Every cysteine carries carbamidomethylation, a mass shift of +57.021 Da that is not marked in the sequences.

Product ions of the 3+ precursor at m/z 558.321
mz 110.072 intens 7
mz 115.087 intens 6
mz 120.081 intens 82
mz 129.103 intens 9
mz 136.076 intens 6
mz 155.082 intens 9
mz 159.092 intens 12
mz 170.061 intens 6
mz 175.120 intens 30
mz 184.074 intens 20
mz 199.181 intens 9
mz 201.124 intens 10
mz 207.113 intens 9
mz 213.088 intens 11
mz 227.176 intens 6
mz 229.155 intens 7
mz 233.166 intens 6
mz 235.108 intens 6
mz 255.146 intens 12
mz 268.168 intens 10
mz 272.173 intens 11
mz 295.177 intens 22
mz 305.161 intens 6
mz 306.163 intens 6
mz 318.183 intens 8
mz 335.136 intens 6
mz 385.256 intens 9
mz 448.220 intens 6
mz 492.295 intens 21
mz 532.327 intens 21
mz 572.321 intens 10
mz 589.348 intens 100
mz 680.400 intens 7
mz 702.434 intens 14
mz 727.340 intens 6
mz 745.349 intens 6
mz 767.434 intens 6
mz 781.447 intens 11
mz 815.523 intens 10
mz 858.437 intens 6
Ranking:
1) FDQGPSLLLLPGLFR - 90%
Modifications: none; Chemical formula: C80H125N19O20; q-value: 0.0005; Species: Neurospora crassa; Residues whose order the peaks leave open: F1-L7, G12-F14
Peak labels:
589.35: y5
120.08: immonium F
175.12: y1
295.18: y5²⁺
492.30: y4
702.43: y6
268.17: int. LPG
572.32: y5-NH3
815.52: y7
201.12: int. SL
155.08: int. GP
199.18: int. LL-CO
318.18: int. GLF
858.44: b8
227.18: int. LL
745.35: b7
235.11: a2
727.34: b7-H2O
305.16: y2-NH3

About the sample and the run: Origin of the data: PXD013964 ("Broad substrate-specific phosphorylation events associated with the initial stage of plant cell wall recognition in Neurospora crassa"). Organism(s): Neurospora crassa. Digestion of the proteins employed trypsin. MS used: Q Exactive.